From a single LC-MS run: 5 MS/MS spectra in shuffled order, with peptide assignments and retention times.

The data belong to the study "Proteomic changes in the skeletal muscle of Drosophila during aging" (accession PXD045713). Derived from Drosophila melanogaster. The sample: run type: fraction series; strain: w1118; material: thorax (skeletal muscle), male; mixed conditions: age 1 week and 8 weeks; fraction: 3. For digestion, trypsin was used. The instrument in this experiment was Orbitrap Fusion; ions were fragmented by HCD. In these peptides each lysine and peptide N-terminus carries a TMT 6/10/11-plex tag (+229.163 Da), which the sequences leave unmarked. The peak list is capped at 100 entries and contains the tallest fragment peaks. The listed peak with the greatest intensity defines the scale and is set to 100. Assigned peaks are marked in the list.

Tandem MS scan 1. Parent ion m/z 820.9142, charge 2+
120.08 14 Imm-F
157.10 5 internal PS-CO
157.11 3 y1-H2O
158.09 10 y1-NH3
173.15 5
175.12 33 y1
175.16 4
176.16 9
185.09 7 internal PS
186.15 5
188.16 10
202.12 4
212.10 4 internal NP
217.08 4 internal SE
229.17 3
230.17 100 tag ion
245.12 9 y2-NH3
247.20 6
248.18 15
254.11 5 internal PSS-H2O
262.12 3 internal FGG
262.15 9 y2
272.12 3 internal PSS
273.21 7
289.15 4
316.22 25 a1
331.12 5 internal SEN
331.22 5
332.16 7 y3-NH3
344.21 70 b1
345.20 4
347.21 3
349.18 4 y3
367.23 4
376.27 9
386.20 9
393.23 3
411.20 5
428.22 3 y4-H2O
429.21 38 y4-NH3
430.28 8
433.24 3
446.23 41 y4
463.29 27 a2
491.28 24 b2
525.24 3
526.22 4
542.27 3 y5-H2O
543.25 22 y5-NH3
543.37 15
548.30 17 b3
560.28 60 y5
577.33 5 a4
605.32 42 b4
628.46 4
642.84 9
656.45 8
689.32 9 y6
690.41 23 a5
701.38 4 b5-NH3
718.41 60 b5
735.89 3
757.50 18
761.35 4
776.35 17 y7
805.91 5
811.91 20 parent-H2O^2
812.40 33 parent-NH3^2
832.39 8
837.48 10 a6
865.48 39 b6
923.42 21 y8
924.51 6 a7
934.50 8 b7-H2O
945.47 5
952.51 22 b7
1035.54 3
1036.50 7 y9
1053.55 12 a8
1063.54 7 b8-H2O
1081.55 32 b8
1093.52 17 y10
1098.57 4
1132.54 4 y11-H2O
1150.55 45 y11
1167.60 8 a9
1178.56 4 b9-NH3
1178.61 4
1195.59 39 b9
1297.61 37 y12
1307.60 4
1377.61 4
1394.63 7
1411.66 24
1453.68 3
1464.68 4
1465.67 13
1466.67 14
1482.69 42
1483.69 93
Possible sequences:
1. NFGGLFSENPSSR | near certain
RT: 73.3 min

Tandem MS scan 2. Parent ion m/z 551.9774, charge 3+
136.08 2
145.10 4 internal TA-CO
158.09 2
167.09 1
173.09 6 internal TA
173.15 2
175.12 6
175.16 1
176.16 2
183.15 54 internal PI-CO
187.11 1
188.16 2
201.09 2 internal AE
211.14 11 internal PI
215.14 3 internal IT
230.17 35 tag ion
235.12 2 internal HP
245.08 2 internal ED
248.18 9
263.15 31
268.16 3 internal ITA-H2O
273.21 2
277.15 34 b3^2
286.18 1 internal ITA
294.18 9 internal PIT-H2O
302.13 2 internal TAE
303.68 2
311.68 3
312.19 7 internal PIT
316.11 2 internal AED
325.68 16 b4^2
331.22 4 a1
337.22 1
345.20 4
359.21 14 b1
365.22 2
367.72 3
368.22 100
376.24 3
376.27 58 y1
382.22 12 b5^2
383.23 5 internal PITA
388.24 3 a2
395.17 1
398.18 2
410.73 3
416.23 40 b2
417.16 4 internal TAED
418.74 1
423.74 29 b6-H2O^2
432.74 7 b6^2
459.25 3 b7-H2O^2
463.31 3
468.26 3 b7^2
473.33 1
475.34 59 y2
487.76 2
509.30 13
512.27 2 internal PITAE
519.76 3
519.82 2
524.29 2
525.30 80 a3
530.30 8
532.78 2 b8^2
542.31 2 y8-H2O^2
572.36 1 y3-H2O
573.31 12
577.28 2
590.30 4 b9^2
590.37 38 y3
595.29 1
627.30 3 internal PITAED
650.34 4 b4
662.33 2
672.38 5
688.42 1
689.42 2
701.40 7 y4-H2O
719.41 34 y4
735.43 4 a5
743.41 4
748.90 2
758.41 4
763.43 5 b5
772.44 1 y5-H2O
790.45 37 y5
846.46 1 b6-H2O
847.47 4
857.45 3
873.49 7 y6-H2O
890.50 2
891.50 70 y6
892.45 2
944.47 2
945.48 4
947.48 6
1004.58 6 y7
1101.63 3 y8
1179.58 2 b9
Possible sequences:
1. EGHPITAEDVK | near certain
RT: 35.3 min

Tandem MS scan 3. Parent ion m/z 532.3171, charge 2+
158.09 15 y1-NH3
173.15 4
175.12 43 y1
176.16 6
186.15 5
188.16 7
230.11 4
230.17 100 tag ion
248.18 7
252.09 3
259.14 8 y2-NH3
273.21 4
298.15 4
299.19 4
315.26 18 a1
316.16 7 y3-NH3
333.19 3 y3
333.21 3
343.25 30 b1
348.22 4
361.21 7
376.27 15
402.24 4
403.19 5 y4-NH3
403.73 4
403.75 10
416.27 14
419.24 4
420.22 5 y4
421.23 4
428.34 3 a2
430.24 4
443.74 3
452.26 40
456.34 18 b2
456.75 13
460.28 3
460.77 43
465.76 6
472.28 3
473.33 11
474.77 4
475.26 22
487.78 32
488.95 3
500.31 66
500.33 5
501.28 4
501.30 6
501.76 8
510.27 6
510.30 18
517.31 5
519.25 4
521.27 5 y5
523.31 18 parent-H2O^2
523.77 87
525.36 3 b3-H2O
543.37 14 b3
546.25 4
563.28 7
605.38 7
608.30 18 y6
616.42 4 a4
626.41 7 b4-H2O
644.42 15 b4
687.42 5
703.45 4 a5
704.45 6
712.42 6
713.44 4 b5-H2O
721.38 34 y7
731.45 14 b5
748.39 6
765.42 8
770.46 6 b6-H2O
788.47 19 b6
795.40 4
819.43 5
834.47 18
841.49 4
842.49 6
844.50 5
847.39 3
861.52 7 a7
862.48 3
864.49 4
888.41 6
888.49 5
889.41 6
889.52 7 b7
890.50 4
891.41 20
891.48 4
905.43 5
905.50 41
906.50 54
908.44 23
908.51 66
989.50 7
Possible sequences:
1. LLSTSGTR | near certain
RT: 38.7 min

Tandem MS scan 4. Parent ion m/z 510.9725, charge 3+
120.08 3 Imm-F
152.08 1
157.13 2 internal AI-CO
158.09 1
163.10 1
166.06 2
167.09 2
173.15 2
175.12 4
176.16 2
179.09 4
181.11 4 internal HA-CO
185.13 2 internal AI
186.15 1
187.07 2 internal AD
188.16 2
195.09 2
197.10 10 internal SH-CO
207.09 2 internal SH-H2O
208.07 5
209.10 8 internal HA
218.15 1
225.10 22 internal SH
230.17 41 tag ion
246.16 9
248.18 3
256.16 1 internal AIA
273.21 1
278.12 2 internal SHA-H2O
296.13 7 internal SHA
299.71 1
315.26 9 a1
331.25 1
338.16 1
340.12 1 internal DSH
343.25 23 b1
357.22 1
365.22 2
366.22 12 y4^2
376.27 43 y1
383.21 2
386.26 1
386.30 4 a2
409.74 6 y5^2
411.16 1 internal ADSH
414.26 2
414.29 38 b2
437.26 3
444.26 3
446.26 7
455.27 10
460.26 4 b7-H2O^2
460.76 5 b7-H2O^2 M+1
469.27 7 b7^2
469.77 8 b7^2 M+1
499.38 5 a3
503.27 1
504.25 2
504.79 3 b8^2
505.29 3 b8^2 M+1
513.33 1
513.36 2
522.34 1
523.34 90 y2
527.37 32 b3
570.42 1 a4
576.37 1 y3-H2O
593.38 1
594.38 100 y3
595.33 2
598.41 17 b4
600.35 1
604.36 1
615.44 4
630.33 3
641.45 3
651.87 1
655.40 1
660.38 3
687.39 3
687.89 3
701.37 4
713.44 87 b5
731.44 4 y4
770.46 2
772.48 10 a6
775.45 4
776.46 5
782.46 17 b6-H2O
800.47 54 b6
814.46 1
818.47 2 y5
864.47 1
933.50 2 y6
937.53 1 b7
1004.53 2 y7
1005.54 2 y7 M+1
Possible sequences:
1. LAIADSHAFK | near certain
RT: 63.4 min

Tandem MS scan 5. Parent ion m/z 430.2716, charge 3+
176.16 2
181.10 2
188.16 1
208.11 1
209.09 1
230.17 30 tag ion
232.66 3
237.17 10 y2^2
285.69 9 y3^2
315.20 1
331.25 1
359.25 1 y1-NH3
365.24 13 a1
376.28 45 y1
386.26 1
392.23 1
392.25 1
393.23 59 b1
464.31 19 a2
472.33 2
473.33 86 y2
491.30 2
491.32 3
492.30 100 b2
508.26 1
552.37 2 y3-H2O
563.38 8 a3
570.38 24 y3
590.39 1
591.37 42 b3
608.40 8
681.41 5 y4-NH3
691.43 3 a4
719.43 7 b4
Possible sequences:
1. YVVQPPK | near certain
RT: 51.3 min